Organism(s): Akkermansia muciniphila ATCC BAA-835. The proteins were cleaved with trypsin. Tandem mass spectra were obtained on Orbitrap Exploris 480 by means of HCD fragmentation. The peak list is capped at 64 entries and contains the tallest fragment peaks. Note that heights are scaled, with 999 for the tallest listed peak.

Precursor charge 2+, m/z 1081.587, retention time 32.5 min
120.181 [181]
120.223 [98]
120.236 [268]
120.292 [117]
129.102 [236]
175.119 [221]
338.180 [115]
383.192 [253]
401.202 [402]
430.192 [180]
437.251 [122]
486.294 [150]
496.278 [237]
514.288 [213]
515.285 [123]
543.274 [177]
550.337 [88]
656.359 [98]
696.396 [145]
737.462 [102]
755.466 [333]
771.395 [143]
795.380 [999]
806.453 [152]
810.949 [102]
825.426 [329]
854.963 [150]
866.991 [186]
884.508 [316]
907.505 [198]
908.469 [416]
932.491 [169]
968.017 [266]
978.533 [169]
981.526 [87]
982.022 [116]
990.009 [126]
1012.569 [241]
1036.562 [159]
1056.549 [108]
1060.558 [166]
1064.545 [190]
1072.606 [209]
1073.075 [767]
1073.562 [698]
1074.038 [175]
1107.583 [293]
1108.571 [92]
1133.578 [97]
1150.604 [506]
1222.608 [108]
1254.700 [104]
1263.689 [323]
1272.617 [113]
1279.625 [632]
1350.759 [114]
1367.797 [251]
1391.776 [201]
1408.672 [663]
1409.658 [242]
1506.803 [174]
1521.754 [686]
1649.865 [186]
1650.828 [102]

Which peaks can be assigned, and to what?
175.119 is y1+ +R, 795.380 is y7+, 908.469 is y8+ +L, 1036.562 is y9+ +K, 1150.604 is y10+ +N, 1263.689 is y11+ +I, 1391.776 is y12+ +K, 696.396 is y12++, 1506.803 is y13+ +D, 866.991 is y15++ +LL, 981.526 is y17++ +ND, 430.192 is b4+, 543.274 is b5+ +L, 656.359 is b6+ +L, 771.395 is b7+ +D, 1012.569 is b9+ +KI, 1254.700 is b11+ +NK, 1367.797 is b12+ +L, 1133.578 is y10-NH3+, 1350.759 is b12-NH3+, 515.285 is a5+, 1073.075 is precursor-NH3++, 982.022 is y17++ M+1

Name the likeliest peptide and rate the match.
VTNDLLDKINKLPGTMYAR (confident, 99%)

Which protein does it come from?
Transporter, hydrophobe/amphiphile efflux-1 (HAE1) family (Amuc_2030, B2UP69), residues 692 to 710.

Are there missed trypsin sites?
2; cleavage was missed after K8 and K11.

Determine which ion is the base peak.
The m/z 795.380 peak is y7+, meaning the last 7 residues (PGTMYAR), charge 1+.

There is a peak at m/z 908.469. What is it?
The identity of the m/z 908.469 peak is y8+: the last 8 residues (LPGTMYAR), charge 1+.